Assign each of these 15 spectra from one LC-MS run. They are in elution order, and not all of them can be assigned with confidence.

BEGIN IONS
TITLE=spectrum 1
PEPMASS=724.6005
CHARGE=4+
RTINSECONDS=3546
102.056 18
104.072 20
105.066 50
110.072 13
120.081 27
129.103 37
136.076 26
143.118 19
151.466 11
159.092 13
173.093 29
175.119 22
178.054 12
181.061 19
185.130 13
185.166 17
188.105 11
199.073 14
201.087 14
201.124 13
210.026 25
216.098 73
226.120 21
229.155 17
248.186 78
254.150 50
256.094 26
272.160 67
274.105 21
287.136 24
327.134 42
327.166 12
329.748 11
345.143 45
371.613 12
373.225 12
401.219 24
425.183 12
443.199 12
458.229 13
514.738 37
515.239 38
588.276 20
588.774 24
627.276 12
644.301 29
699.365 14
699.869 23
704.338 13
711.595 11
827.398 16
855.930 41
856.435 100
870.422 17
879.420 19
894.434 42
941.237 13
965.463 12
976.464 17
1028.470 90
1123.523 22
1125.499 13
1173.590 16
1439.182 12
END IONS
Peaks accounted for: 175.119 is y1 +R | 965.463 is y7 | 1123.523 is y9 +GT | 216.098 is b2 +SQ | 287.136 is b3 +A | 588.774 is y10-H2O++ | 870.422 is y15-NH3++ | 199.073 is b2-NH3 | 188.105 is a2 | 102.056 is immonium E | 110.072 is immonium H | 136.076 is immonium Y
Top candidate: SQAETGEIKGHYLNATAGTC[Carbamidomethyl]EEMLKR as its M+1 isotope (less likely); else SQAETGEIKGHYLN[Deamidated]ATAGTC[Carbamidomethyl]EEMLKR (less likely)
The 1 Da shift has two readings: isotope or deamidation.

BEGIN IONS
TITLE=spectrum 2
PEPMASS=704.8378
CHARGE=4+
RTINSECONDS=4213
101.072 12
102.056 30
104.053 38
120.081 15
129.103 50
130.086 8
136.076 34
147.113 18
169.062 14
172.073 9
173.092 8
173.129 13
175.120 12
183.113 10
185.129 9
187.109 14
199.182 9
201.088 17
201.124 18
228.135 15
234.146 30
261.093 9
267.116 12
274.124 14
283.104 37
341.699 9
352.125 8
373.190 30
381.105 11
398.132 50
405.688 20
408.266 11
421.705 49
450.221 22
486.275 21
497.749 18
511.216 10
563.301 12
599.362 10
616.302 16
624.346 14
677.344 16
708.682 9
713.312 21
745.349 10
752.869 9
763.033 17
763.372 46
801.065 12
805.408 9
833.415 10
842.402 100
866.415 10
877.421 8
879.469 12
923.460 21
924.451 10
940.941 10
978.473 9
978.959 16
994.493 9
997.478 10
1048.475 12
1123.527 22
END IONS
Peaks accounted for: 147.113 is y1 +K | 234.146 is y2 +S | 450.221 is y4 +SE | 563.301 is y5 +I | 677.344 is y6 +N | 805.408 is y7 +Q | 1048.475 is y9 +NE | 708.682 is y18+++ | 763.033 is y19+++ +Y | 129.103 is y1-H2O | 130.086 is y1-NH3 | 173.092 is y3-H2O++ | 923.460 is y16-H2O++ | 169.062 is b2-H2O | 283.104 is b3-H2O | 398.132 is b4-H2O | 511.216 is b5-H2O | 102.056 is a1 | 101.072 is immonium Q | 104.053 is immonium M | 136.076 is immonium Y | 763.372 is y19+++ M+1
Top candidate: EGNDLYMEMKESKVINEQNISESK as its M+1 isotope (highly likely)
Calculated mass: 2814.3052 Da | Matched intensity: 43% | Organism: Marchantia polymorpha

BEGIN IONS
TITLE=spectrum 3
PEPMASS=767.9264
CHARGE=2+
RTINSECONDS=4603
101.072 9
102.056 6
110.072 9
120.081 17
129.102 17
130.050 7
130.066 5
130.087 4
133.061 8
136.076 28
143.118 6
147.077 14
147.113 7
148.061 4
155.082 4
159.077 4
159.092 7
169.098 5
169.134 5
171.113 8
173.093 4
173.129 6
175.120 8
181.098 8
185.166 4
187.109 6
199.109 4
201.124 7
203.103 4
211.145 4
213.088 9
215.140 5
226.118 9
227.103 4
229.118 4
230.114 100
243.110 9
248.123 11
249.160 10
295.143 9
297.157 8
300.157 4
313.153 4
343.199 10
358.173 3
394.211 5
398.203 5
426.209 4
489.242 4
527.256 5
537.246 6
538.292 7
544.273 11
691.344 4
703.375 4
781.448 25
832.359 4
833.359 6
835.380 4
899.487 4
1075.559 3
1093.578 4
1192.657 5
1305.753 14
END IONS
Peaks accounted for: 133.061 is y1 +N | 230.114 is y2 +P | 343.199 is y3 +L | 781.448 is b7 | 1093.578 is b10 +PQS | 1192.657 is b11 +V | 1305.753 is b12 +L | 213.088 is y2-NH3 | 538.292 is b10-H2O++ | 295.143 is int. PQS-H2O | 313.153 is int. PQS | 101.072 is immonium Q | 102.056 is immonium E
Top candidate: KPVDIEVPQSVLPN (more likely than not)

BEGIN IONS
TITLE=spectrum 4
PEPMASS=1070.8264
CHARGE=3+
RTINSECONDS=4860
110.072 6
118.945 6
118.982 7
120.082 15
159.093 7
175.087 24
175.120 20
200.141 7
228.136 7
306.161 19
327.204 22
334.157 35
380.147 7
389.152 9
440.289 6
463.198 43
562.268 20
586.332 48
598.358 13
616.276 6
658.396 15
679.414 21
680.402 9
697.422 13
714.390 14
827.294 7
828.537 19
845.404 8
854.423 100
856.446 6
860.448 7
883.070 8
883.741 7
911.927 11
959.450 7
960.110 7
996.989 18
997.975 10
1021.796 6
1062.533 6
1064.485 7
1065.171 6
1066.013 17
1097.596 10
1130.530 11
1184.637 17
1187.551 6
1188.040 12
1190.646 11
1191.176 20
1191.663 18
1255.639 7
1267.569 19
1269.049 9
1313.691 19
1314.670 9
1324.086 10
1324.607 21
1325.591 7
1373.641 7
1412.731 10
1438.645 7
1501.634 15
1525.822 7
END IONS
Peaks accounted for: 175.120 is y1 +R | 658.396 is y5 | 860.448 is y7 +SD | 854.423 is y15++ | 911.927 is y16++ +D | 996.989 is y18++ +GI | 1187.551 is y21++ +DEH | 1267.569 is y22++ +C[Carbamidomethyl] | 1373.641 is y24++ +VI | 334.157 is b2 +FW | 463.198 is b3 +E | 562.268 is b4 +V | 1501.634 is b12 | 845.404 is y15-H2O++ | 306.161 is a2 | 1064.485 is parent-NH3+++ | 389.152 is int. IC[Carbamidomethyl]D | 110.072 is immonium H | 120.082 is immonium F | 159.093 is immonium W
Top candidate: FWEVIC[Carbamidomethyl]DEHGIDPTGTYRGDSDLQLER as its M+2 isotope (highly likely)
Calculated mass: 3207.4567 Da | Matched intensity: 43% | Organism: Marchantia polymorpha

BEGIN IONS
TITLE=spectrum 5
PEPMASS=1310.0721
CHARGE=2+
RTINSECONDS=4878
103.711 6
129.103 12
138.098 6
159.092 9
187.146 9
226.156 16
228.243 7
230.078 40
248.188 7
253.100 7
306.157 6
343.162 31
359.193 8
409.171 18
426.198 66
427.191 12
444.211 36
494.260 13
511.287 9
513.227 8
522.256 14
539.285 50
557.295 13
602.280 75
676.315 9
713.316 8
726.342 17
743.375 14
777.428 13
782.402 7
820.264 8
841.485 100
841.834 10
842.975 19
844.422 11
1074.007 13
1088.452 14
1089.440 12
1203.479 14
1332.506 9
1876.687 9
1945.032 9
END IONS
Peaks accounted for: 602.280 is y6 | 1088.452 is y11 | 1203.479 is y12 +D | 230.078 is b2 +DN | 343.162 is b3 +L | 444.211 is b4 +T | 557.295 is b5 +L | 743.375 is b6 +W | 844.422 is b7 +T | 713.316 is y7-NH3 | 426.198 is b4-H2O | 539.285 is b5-H2O | 726.342 is b6-NH3 | 226.156 is int. PK | 159.092 is immonium W
Top candidate: DNLTLWTSDLQEDGGEDQPKGDDA (highly likely)
Calculated mass: 2618.1256 Da | Matched intensity: 53% | Specificity: one end was not made by the enzyme

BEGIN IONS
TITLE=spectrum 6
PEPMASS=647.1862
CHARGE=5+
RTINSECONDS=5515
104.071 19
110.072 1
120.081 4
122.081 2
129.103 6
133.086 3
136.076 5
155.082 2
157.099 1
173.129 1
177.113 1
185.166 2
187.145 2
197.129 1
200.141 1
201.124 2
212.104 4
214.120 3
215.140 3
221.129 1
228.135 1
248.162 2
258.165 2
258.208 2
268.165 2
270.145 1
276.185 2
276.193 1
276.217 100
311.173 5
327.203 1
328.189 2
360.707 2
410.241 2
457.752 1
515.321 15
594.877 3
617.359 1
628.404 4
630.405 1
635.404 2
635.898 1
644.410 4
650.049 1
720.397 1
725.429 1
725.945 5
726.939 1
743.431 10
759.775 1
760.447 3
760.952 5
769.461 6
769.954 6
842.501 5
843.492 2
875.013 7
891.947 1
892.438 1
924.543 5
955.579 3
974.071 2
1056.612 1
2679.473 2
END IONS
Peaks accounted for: 248.162 is y2 +TK | 515.321 is y5 +PGL | 258.165 is y5++ | 628.404 is y6 +L | 743.431 is y7 +D | 842.501 is y8 +V | 955.579 is y9 +L | 594.877 is b11++ | 644.410 is b12++ +V | 725.945 is b13++ +Y | 769.461 is b14++ +S | 875.013 is b16++ +PN | 924.543 is b17++ +V | 974.071 is b18++ +V | 725.429 is b20+++ +NL | 129.103 is y1-H2O | 201.124 is y4-NH3++ | 635.404 is b12-H2O++ | 635.898 is b12-NH3++ | 760.447 is b14-H2O++ | 760.952 is b14-NH3++ | 268.165 is int. LPG | 311.173 is int. PNV | 327.203 is int. VNL | 328.189 is int. LVD | 410.241 is int. PNVV | 110.072 is immonium H | 136.076 is immonium Y
Top candidate: KGISKIPIHLTVYSPNVVNLTLVDLPGLTK as its M+2 isotope (highly likely)
Calculated mass: 3228.8850 Da | Matched intensity: 37%

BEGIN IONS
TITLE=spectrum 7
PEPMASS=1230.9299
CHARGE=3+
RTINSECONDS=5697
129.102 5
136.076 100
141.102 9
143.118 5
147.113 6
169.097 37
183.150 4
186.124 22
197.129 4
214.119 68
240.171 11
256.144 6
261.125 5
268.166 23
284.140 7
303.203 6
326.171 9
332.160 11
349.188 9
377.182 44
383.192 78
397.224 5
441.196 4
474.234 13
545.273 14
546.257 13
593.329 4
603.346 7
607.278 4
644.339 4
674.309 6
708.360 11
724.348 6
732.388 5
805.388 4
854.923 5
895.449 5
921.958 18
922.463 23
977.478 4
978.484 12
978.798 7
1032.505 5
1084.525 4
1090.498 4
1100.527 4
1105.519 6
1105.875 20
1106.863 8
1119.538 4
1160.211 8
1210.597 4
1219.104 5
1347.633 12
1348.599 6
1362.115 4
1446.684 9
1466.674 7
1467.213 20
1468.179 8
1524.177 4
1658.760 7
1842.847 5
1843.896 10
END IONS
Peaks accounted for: 147.113 is y1 +K | 303.203 is y3 +GV | 603.346 is y6 +TAQ | 732.388 is y7 +E | 895.449 is y8 +Y | 1032.505 is y9 +H | 1347.633 is y12 +GEE | 674.309 is y12++ | 1446.684 is y13 +V | 921.958 is y16++ +PWI | 214.119 is b2 +[Carbamyl]-GI | 377.182 is b3 +Y | 474.234 is b4 +P | 545.273 is b5 +A | 644.339 is b6 +V | 1084.525 is b10 | 129.102 is y1-H2O | 977.478 is y17-NH3++ | 186.124 is a2 | 349.188 is a3 | 141.102 is int. PA-CO | 169.097 is int. PA | 256.144 is int. PW-CO | 261.125 is int. YP | 268.166 is int. PAV | 284.140 is int. PW | 326.171 is int. DPL | 332.160 is int. YPA | 383.192 is int. PAVD | 397.224 is int. PWI | 441.196 is int. DPLD | 593.329 is int. PAVDPL | 136.076 is immonium Y | 922.463 is y16++ M+1
Top candidate: [Carbamyl]-GIYPAVDPLDSTSTM[Oxidation]LQPWIVGEEHYETAQGVK (about even)

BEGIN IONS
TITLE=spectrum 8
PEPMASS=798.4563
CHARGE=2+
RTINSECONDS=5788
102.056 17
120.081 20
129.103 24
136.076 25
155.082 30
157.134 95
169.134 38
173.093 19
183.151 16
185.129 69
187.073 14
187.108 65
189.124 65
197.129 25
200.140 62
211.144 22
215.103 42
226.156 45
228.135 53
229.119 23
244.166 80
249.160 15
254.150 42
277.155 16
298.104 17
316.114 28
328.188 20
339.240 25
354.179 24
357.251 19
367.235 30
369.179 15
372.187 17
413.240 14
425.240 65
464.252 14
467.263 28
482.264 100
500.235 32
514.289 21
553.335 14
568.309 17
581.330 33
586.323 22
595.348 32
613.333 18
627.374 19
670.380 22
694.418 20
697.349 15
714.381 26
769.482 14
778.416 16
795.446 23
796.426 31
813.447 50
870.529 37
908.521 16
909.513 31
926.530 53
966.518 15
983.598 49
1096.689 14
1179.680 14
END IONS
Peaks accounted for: 189.124 is y2 +VA | 670.380 is y7 | 228.135 is b2 +NI | 372.187 is b4 +GS | 586.323 is b6 +IT | 714.381 is b7 +Q | 813.447 is b8 +V | 926.530 is b9 +I | 1179.680 is b12 +GPV | 595.348 is y6-H2O | 354.179 is b4-H2O | 467.263 is b5-H2O | 568.309 is b6-H2O | 697.349 is b7-NH3 | 795.446 is b8-H2O | 796.426 is b8-NH3 | 908.521 is b9-H2O | 909.513 is b9-NH3 | 966.518 is b10-NH3 | 200.140 is a2 | 254.150 is int. GPV | 328.188 is int. VLD | 367.235 is int. VIGP | 425.240 is int. PVLD
Top candidate: NIGSITQVIGPVLDVA (almost certain)
Calculated mass: 1594.8930 Da | Matched intensity: 39% | Organism: Marchantia polymorpha | Specificity: one end was not made by the enzyme

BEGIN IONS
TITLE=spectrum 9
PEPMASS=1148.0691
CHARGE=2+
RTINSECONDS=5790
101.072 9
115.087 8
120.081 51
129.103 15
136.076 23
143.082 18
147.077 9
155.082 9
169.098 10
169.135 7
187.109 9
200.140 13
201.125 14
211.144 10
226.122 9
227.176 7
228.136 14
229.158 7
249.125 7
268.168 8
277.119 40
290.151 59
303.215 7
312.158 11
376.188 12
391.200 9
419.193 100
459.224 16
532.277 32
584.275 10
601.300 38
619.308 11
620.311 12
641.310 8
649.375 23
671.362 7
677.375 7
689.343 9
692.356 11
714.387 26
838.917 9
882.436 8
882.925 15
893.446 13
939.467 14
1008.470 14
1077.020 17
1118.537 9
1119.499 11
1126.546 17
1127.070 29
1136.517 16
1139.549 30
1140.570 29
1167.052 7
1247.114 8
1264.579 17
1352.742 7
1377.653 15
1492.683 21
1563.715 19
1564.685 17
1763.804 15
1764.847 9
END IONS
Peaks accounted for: 303.215 is y2 +RK | 649.375 is y5 +QAF | 893.446 is y7 +ED | 1008.470 is y8 +D | 1136.517 is y9 +Q | 1264.579 is y10 +Q | 1377.653 is y11 +L | 689.343 is y11++ | 1492.683 is y12 +D | 1563.715 is y13 +A | 838.917 is y14++ +L | 882.436 is y15++ +S | 1077.020 is y18++ +FEI | 143.082 is b1 +[Carbamyl]-V | 290.151 is b2 +F | 419.193 is b3 +E | 532.277 is b4 +I | 619.308 is b5 +S | 129.103 is y1-H2O | 1118.537 is y9-H2O | 1119.499 is y9-NH3 | 601.300 is b5-H2O | 714.387 is b6-H2O | 115.087 is a1 | 391.200 is a3 | 1139.549 is parent-NH3++ | 201.125 is int. IS | 249.125 is int. FE-CO | 277.119 is int. FE | 101.072 is immonium Q | 120.081 is immonium F
Top candidate: [Carbamyl]-VFEISLADLQQDEDQAFRK (highly likely)
Calculated mass: 2294.1179 Da | Matched intensity: 63%

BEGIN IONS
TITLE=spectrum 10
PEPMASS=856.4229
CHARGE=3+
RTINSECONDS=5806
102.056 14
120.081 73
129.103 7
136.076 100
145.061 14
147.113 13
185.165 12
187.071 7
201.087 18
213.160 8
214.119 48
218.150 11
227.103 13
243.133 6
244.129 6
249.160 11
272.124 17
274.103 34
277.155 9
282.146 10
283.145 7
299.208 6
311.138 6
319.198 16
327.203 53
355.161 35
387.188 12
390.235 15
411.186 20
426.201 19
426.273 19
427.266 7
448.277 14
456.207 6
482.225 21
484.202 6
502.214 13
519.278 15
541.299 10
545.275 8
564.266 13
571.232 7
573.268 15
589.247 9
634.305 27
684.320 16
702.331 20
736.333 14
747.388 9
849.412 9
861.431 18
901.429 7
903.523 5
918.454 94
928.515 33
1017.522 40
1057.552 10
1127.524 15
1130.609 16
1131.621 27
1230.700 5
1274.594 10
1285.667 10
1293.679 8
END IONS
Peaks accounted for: 147.113 is y1 +K | 218.150 is y2 +A | 319.198 is y3 +T | 390.235 is y4 +A | 519.278 is y5 +E | 634.305 is y6 +D | 747.388 is y7 +I | 861.431 is y8 +N | 918.454 is y9 +G | 1017.522 is y10 +V | 1130.609 is y11 +L | 1293.679 is y12 +Y | 145.061 is b2 +SG | 274.103 is b3 +E | 387.188 is b4 +L | 502.214 is b5 +D | 589.247 is b6 +S | 702.331 is b7 +L | 1127.524 is b11 | 1274.594 is b12 +F | 129.103 is y1-H2O | 901.429 is y9-NH3 | 484.202 is b5-H2O | 571.232 is b6-H2O | 684.320 is b7-H2O | 185.165 is int. LV-CO | 187.071 is int. GE | 201.087 is int. EA | 213.160 is int. LV | 227.103 is int. PE | 243.133 is int. EL | 244.129 is int. ATA | 249.160 is int. YL-CO | 277.155 is int. YL | 283.145 is int. FY-CO | 311.138 is int. FY | 355.161 is int. PEQ | 426.201 is int. PEQA | 573.268 is int. PEQAF | 736.333 is int. PEQAFY | 102.056 is immonium E | 120.081 is immonium F | 136.076 is immonium Y
Top candidate: SGELDSLPEQAFYLVGNIDEATAK (almost certain)
Calculated mass: 2566.2439 Da | Matched intensity: 70% | Organism: Marchantia polymorpha | Specificity: one end was not made by the enzyme

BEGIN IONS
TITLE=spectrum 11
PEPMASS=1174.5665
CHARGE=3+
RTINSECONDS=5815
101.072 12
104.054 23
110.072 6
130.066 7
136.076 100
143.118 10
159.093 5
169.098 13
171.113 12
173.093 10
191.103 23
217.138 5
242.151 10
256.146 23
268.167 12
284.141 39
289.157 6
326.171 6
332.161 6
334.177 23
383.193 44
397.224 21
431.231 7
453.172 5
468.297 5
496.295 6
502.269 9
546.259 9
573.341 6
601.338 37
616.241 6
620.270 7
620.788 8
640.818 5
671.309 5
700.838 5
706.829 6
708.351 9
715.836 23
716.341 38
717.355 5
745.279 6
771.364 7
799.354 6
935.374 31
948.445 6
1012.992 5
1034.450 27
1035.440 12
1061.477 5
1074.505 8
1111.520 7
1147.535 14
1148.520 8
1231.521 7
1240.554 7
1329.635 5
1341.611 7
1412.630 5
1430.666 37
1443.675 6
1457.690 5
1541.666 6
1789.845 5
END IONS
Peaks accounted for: 948.445 is y17++ | 171.113 is b2 +IG | 143.118 is a2 | 104.054 is immonium M | 136.076 is immonium Y
Top candidate: IGGGPLGDVAGDGLYPGGAFDPMGLSEDPEAFAELK as its M+2 isotope (about even); else ISAATEILDTEDDTSSEEEEVESVRELVRNR (less likely)
Different peptides fit this precursor.

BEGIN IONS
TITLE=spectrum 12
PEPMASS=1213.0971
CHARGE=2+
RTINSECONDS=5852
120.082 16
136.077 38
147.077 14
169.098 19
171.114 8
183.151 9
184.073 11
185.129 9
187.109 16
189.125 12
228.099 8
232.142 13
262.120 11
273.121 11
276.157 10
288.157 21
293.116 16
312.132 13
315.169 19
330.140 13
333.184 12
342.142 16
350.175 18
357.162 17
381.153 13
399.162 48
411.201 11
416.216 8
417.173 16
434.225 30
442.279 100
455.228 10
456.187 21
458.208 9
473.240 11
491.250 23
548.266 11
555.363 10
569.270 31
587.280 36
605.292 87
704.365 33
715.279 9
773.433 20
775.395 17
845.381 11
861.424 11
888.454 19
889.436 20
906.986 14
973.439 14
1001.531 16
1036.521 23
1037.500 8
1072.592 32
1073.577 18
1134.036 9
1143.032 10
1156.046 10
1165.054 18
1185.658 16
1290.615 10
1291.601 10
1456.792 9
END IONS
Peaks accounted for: 189.125 is y2 +GL | 276.157 is y3 +S | 434.225 is y5 +TG | 491.250 is y6 +G | 548.266 is y7 +G | 605.292 is y8 +G | 704.365 is y9 +V | 775.395 is y10 +A | 889.436 is y11 +N | 1036.521 is y12 +F | 185.129 is b2 +LA | 845.381 is b8 | 973.439 is b9 +Q | 1290.615 is b12 +GFL | 171.114 is y2-H2O | 315.169 is y4-H2O | 416.216 is y5-H2O | 473.240 is y6-H2O | 587.280 is y8-H2O | 715.279 is b7-NH3 | 273.121 is int. GGGT | 120.082 is immonium F
Top candidate: LADNC[Carbamidomethyl]TGLQGFLVFNAVGGGTGSGL (almost certain)
Calculated mass: 2424.1744 Da | Matched intensity: 36% | Specificity: one end was not made by the enzyme

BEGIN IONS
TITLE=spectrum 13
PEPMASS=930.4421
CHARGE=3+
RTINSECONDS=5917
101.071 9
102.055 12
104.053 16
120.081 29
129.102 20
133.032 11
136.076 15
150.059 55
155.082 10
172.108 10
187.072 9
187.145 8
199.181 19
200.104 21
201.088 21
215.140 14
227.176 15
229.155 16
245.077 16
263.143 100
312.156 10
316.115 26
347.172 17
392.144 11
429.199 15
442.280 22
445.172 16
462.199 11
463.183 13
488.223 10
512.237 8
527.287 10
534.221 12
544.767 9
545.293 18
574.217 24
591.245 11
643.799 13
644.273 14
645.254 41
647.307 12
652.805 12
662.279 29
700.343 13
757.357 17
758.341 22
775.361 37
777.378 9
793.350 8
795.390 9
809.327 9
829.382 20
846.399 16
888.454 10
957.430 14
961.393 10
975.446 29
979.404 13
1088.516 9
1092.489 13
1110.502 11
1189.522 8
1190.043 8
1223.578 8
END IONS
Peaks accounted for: 150.059 is y1 +M | 263.143 is y2 +I | 200.104 is b2 +QA | 347.172 is b3 +F | 462.199 is b4 +D | 591.245 is b5 +E | 662.279 is b6 +A | 775.361 is b7 +I | 846.399 is b8 +A | 975.446 is b9 +E | 445.172 is b4-NH3 | 574.217 is b5-NH3 | 644.273 is b6-H2O | 645.254 is b6-NH3 | 757.357 is b7-H2O | 758.341 is b7-NH3 | 829.382 is b8-NH3 | 957.430 is b9-H2O | 101.071 is a1 | 172.108 is a2 | 187.072 is int. GE | 187.145 is int. TL-CO | 199.181 is int. LI-CO | 201.088 is int. EA | 215.140 is int. TL | 227.176 is int. LI | 245.077 is int. DE | 316.115 is int. DEA | 392.144 is int. FDE | 429.199 is int. DEAI | 463.183 is int. AFDE | 102.055 is immonium E | 104.053 is immonium M | 120.081 is immonium F | 136.076 is immonium Y
Top candidate: QAFDEAIAELDTLGEESYKDSTLIM (highly likely)
Calculated mass: 2788.3001 Da | Matched intensity: 70% | Organism: Marchantia polymorpha | Specificity: one end was not made by the enzyme

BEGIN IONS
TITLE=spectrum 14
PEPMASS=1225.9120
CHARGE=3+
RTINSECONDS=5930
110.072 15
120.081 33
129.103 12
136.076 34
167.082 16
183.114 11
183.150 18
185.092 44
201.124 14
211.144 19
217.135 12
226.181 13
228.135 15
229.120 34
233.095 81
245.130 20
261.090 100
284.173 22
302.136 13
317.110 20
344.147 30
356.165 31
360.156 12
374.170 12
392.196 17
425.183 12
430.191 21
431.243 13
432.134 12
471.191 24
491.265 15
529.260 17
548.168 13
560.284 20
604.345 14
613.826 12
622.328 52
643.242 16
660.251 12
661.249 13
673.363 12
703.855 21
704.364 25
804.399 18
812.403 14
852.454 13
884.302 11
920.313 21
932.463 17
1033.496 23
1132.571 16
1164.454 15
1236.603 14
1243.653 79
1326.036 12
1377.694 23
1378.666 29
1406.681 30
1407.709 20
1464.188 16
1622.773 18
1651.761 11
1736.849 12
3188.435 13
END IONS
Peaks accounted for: 284.173 is y2 +HK | 431.243 is y3 +F | 560.284 is y4 +E | 673.363 is y5 +I | 804.399 is y6 +M | 932.463 is y7 +Q | 1033.496 is y8 +T | 1243.653 is y10 +PL | 622.328 is y10++ | 703.855 is y11++ +Y | 1622.773 is y13 +SE | 1132.571 is y19++ | 1377.694 is y23++ | 261.090 is b2 +EM | 374.170 is b3 +L | 661.249 is b6 +DDG | 920.313 is b9 +SGD | 1164.454 is b11 +PF | 129.103 is y1-H2O | 613.826 is y10-NH3++ | 356.165 is b3-H2O | 471.191 is b4-H2O | 643.242 is b6-H2O | 233.095 is a2 | 183.114 is int. IS-H2O | 183.150 is int. PL-CO | 201.124 is int. IS | 211.144 is int. PL | 217.135 is int. ML-CO | 228.135 is int. LN | 229.120 is int. LD | 245.130 is int. ML | 302.136 is int. SDV | 317.110 is int. NSD | 344.147 is int. LDD | 360.156 is int. MLD | 392.196 is int. PFF | 430.191 is int. LNSD | 491.265 is int. PFFV | 604.345 is int. PFFVL | 110.072 is immonium H | 120.081 is immonium F | 136.076 is immonium Y
Top candidate: EMLDDGSGDPFFVLNSDVISEYPLTQMIEFHK as its M+2 isotope (almost certain)
Calculated mass: 3672.7004 Da | Matched intensity: 74% | Organism: Marchantia polymorpha

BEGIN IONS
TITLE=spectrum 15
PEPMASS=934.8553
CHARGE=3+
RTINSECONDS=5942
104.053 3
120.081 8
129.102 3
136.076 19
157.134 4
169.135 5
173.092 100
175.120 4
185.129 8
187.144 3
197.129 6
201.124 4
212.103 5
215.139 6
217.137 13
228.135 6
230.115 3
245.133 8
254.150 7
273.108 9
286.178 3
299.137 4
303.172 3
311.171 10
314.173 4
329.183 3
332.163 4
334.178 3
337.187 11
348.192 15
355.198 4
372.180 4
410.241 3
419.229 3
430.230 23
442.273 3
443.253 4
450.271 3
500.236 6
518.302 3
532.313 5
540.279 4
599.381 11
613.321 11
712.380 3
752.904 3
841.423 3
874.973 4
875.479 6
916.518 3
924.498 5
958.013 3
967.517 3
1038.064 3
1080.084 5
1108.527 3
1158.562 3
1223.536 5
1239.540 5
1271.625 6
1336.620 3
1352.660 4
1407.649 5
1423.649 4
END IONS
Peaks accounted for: 173.092 is y2 +PG | 286.178 is y3 +L | 245.133 is b2 +MI | 332.163 is b3 +S | 875.479 is b8 | 874.973 is b16++ | 924.498 is b17++ +V | 1038.064 is b19++ +NL | 1080.084 is b20-NH3++ | 217.137 is a2 | 299.137 is int. SPN | 311.171 is int. PNV | 329.183 is int. NLT | 410.241 is int. PNVV | 443.253 is int. TLID | 104.053 is immonium M | 136.076 is immonium Y
Top candidate: MISPVPIHLSIYSPNVVNLTLIDLPG (highly likely)
Calculated mass: 2801.5401 Da | Matched intensity: 44% | Specificity: one end was not made by the enzyme

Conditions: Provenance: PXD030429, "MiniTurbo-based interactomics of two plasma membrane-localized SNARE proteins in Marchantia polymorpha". The origin of the sample is Marchantia polymorpha. The study sets up miniTurbo-based proximity biotin labelling in the liverwort Marchantia polymorpha, using the plasma membrane SNARE proteins MpSYP12A and MpSYP13B as baits. Streptavidin pulldowns are compared with a Myc co-immunoprecipitation approach to identify candidate interactors of each SNARE. The peptides result from digestion with trypsin. Instrument: Q Exactive, HCD.